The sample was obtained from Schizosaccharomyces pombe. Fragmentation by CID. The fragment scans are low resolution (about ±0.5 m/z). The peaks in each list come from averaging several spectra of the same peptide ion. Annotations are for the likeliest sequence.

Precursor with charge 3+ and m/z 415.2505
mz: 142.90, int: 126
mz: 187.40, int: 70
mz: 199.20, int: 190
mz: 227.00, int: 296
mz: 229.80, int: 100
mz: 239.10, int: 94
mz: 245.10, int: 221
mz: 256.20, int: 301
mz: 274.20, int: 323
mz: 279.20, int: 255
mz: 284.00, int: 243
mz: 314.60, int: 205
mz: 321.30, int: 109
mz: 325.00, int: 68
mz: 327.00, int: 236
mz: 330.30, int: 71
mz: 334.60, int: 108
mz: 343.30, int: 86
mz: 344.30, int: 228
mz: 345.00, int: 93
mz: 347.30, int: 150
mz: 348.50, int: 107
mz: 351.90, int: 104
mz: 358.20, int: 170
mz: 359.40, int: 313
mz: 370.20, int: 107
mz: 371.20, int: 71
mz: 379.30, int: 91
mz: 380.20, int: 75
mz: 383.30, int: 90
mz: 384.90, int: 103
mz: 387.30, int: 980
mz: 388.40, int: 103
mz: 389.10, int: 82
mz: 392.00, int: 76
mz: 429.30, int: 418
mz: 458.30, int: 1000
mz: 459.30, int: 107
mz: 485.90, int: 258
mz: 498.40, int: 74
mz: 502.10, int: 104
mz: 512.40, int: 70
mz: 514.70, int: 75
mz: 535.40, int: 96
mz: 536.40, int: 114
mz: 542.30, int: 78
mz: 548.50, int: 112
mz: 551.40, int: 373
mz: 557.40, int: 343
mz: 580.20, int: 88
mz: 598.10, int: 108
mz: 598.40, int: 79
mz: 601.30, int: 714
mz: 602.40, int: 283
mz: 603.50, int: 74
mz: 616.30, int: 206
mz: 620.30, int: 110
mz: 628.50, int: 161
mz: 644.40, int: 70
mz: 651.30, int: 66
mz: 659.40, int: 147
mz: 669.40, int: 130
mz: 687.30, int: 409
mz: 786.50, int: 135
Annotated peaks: y2 (274.20), y3 (387.30), y4 (458.30), y4(2+) (229.80), y5 (557.40), y5(2+) (279.20), y6 (628.50), y10(2+) (502.10), y11(2+) (551.40), b4 (343.30), b7 (616.30), b8 (687.30), b8(2+) (344.30), b9 (786.50), b10(2+) (429.30), b11(2+) (485.90), b12(2+) (535.40), y2-H2O (256.20), y11-H2O(2+) (542.30), b7-H2O (598.40), b8-H2O (669.40), b9-H2O(2+) (384.90), y3+i (388.40), y4+i (459.30)
Potential peptides:
1) AAVTSSVAVAIVR, probability 99%
Modifications: none
Chemical formula: C54H98N16O17
Monoisotopic mass: 1242.7296 Da
Protein match: Sulfite reductase [NADPH] subunit beta (sir1, Q1K9C2)
Location: 281-293
Protein's organism: Schizosaccharomyces pombe
Order not fixed by the main ion series: S5-V7